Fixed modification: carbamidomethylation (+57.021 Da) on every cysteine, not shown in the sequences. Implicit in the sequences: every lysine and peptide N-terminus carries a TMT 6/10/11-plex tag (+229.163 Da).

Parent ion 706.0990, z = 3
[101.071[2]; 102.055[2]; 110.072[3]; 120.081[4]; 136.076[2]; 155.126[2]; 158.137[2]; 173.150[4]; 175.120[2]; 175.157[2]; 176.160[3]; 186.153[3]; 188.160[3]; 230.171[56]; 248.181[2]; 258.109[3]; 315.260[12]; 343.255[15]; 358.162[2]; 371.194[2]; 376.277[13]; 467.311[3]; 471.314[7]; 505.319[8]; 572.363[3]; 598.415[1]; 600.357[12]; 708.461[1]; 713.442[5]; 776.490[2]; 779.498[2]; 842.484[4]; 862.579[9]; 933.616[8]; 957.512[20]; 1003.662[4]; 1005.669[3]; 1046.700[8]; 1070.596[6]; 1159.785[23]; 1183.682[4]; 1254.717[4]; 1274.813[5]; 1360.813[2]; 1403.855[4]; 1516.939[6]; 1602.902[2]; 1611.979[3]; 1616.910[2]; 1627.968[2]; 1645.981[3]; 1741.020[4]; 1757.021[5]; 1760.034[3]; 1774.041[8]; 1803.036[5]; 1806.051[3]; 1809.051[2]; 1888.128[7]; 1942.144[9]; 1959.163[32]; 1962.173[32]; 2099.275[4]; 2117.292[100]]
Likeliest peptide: IQELEDLLAKEK
Posterior probability: 99%
Competing matches: none found
PTMs: only the fixed ones
Elemental formula: C87[13C]12H169N18[15N]3O28
Calculated monoisotopic mass: 2115.2760 Da
Backbone bonds with an ion: 11 of 11
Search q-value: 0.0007
Species: Homo sapiens
Residues the ladder does not order: none
Annotated peaks: 230.171 = tag ion; 1159.785 = y6; 957.512 = b6; 343.255 = b1; 376.277 = y1; 315.260 = a1; 600.357 = b3; 862.579 = y3; 933.616 = y4; 1046.700 = y5; 1774.041 = y11; 505.319 = y2; 471.314 = b2; 1070.596 = b7; 1516.939 = y9; 1274.813 = y7; 1757.021 = y11-NH3; 713.442 = b4; 1403.855 = y8; 842.484 = b5; 1741.020 = b11; 1183.682 = b8; 1254.717 = b9; 572.363 = a3; 1611.979 = b10; 467.311 = y4²⁺; 1645.981 = y10; 101.071 = immonium Q; 371.194 = int QEL; 1627.968 = y10-H2O; 102.055 = immonium E; 358.162 = int LED

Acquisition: The sample comes from Homo sapiens. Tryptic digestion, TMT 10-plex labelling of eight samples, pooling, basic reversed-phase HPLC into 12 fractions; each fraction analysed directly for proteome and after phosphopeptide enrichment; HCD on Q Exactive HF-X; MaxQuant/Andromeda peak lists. The sample: strain: iPSC line with NKX2-1 GFP and SFTPC tdTomato reporters; material: iPSC-derived alveolar epithelial type 2 cells; genotype: doxycycline-inducible KRAS G12D in AAVS1; extract: whole proteome; tmt mix: doxycycline vs vehicle. Cleavage enzyme: trypsin. The data come from Q Exactive HF-X. The peak lists were processed by MaxQuant, which moves fragments of known charge to their 1+ m/z.